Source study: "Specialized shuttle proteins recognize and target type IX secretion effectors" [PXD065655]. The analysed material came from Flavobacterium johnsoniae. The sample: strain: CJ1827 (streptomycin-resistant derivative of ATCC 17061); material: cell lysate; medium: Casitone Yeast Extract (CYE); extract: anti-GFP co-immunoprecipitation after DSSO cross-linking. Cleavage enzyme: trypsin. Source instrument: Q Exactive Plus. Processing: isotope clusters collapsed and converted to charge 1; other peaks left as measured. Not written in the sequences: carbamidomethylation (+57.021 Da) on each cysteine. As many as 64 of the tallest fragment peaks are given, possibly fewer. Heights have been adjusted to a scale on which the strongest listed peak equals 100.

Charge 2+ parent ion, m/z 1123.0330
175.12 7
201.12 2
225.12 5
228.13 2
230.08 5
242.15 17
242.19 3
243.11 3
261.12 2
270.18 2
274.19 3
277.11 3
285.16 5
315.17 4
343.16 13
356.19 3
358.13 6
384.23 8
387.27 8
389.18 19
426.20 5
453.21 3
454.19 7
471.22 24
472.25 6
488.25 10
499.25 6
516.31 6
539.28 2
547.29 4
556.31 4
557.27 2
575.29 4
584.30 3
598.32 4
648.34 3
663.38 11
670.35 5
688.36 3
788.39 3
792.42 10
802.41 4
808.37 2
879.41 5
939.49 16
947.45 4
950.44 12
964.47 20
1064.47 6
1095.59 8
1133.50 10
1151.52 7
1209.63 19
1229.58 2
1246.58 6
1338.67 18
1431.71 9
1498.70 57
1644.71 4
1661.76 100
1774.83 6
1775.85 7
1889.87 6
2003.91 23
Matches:
  IQNDIYCENK(fo)FEFELVR (90%)
Mods: formylation on K10; Cleavages seen: 15 of 16; Protein match: PKD domain containing protein (Fjoh_1123, A5FKW5); Residues: 924-940; Taxon: Flavobacterium johnsoniae; Observed mass: 2244.051 Da
Ion assignments: 175.12 y1, 274.19 y2, 387.27 y3, 516.31 y4, 663.38 y5, 792.42 y6, 939.49 y7, 1095.59 y8, 1209.63 y9, 1338.67 y10, 1498.70 y11, 1661.76 y12, 1889.87 y14, 2003.91 y15, 242.15 b2, 356.19 b3, 471.22 b4, 584.30 b5, 879.41 y13-NH3(2+), 225.12 b2-NH3, 453.21 b4-H2O, 454.19 b4-NH3, 556.31 a5, 230.08 internal-ND, 243.11 internal-QN, 343.16 internal-NDI, 358.13 internal-QND